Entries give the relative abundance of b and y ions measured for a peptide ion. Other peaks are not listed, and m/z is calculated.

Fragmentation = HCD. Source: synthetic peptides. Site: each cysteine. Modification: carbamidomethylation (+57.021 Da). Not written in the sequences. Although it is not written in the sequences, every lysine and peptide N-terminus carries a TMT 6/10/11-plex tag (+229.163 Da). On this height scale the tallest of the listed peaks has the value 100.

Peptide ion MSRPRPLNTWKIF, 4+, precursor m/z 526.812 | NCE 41
609.3589 100 "b11+++"
636.4282 89 "y3"
302.6756 49 "b3++"
604.3438 49 "b3"
166.0863 48 "y1"
490.2730 48 "b10+++"
428.2466 43 "b9+++"
591.3423 41 "b8++"
734.9059 33 "b10++"
641.8662 32 "b9++"
279.1703 27 "y2"
394.5640 22 "b8+++"
822.5075 22 "y4"
429.2525 16 "b5++"
534.3209 16 "b7++"
750.9481 16 "y10++"
361.2107 13 "b1"
448.2427 13 "b2"
286.5041 6 "b5+++"
356.5497 5 "b7+++"
318.8550 3 "b6+++"
477.7789 3 "b6++"
553.0015 3 "y11+++"
923.5552 3 "y5"
1468.8044 3 "b10"

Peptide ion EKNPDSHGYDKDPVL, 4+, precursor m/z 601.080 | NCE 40
521.8003 100 "b5++"
565.3163 47 "b6++"
415.7604 17 "b3++"
441.9068 15 "b8+++"
692.0318 12 "b12+++"
534.6035 10 "b10+++"
422.8996 9 "b7+++"
633.8458 5 "b7++"
328.2231 4 "y3"
662.3565 4 "b8++"
231.1703 3 "y2"
358.7390 3 "b2++"
464.2868 2 "b4++"
496.2612 2 "b9+++"
653.6895 2 "b11+++"
800.5079 2 "y5"
801.4016 2 "b10++"
915.5349 2 "y6"
1042.5934 2 "b5"
1135.6196 2 "y8"
132.1019 1 "y1"
830.5136 1 "b3"

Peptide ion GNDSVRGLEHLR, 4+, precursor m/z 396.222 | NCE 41
175.1190 100 "y1"
288.2030 94 "y2"
516.2615 66 "b3"
401.2346 44 "b2"
425.2619 42 "y3"
287.1917 38 "b1"
429.7352 36 "b6++"
213.1346 27 "y3++"
458.2459 22 "b7++"
603.2936 22 "b4"
554.3045 14 "y4"
724.4100 14 "y6"
702.3620 10 "b5"
579.3093 8 "b9++"
356.2087 6 "y9+++"
490.2934 6 "y8++"
514.7880 6 "b8++"
533.8094 6 "y9++"
591.3229 5 "y10++"
440.7592 3 "y7++"
334.1979 1 "y5++"
362.7086 1 "y6++"
648.3444 1 "y11++"

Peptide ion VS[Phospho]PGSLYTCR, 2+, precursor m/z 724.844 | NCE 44
175.1190 100 "y1"
329.2386 76 "b1"
953.4509 36 "y8"
335.1496 28 "y2"
436.1973 17 "y3"
599.2606 16 "y4"
856.3982 9 "y7"
712.3447 8 "y5"
799.3767 6 "y6"
496.2370 4 "b2"

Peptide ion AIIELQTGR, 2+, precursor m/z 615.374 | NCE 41
656.4180 100 "b4"
301.2073 71 "b1"
414.2914 65 "b2"
527.3754 46 "b3"
574.3307 40 "y5"
175.1190 38 "y1"
769.5021 25 "b5"
816.4574 19 "y7"
929.5414 17 "y8"
703.3734 13 "y6"
232.1404 12 "y2"
333.1881 11 "y3"
461.2467 8 "y4"
897.5607 8 "b6"
998.6083 1 "b7"

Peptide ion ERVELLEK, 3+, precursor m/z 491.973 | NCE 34
505.3183 100 "y2"
372.2161 81 "b4++"
376.2757 53 "y1"
618.4024 41 "y3"
258.1606 28 "b2++"
549.8215 27 "b7++"
485.3002 25 "b6++"
428.7581 20 "b5++"
731.4865 20 "y4"
558.3529 10 "y7++"
309.7048 6 "y3++"
307.6948 5 "b3++"
359.2128 5 "b1"
743.4249 4 "b4"
860.5291 4 "y5"
856.5090 3 "b5"
959.5975 3 "y6"
969.5930 3 "b6"
1098.6356 3 "b7"
515.3139 2 "b2"
614.3823 2 "b3"

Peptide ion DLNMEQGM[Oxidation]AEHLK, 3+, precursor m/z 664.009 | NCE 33
376.2757 100 "y1"
489.3598 84 "y2"
313.7130 54 "y3++"
626.4187 45 "y3"
572.3242 42 "b3"
832.4072 31 "b5"
703.3646 30 "b4"
345.1971 24 "b1"
755.4613 13 "y4"
1017.4872 13 "b7"
826.4984 12 "y5"
458.2812 11 "b2"
960.4658 11 "b6"
413.7528 10 "y5++"
378.2343 9 "y4++"
515.7812 5 "y7++"
487.2705 4 "y6++"
751.3343 3 "b11++"
1364.6024 3 "b10"
644.3318 2 "y9++"
579.8105 1 "y8++"
1030.5553 1 "y7"
1164.5227 1 "b8"
1235.5598 1 "b9"

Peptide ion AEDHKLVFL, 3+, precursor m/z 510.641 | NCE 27
626.3767 100 "b7++"
279.1703 87 "y2"
520.3005 79 "b5++"
576.8425 58 "b6++"
341.6715 54 "b4++"
545.2769 29 "b3"
430.2499 17 "b2"
699.9109 8 "b8++"
132.1019 4 "y1"
378.2387 4 "y3"